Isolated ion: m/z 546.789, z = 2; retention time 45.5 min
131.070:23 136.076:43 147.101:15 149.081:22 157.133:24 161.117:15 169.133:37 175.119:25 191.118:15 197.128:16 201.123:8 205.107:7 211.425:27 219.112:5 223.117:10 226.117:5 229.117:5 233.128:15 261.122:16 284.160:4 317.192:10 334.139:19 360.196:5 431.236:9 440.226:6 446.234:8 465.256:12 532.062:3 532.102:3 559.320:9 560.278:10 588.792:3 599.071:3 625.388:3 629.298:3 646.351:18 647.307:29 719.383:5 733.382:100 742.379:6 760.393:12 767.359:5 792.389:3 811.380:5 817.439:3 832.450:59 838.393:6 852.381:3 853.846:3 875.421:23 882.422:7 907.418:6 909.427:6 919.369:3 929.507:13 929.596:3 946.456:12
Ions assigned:
- 136.08: Y immonium
- 169.13: internal-PV-CO
- 175.12: y1
- 197.13: internal-PV
- 201.12: internal-SI
- 233.13: a2
- 261.12: b2
- 284.16: internal-PVS
- 317.19: y3
- 446.23: y4
- 465.26: y9^2+
- 559.32: y5
- 646.35: y6
- 733.38: y7
- 832.45: y8
- 929.51: y9
Peptide: YPVSSIEAAR
Confidence: confident, 99%
Modified residues: none; Elemental formula: C48H77N13O16; Explained intensity: 51%; Protein's organism: Mus musculus
Likely also present: FADLSEAANR (2+), giving b2 219.11, b3 334.14, y3 360.20, y4 431.24, y5 560.28, y6 647.31, y7 760.39, y8 875.42, y9 946.46

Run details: Organism of origin: Mus musculus. Proteins were subjected to digestion with trypsin. Instrument for these spectra: Q Exactive HF.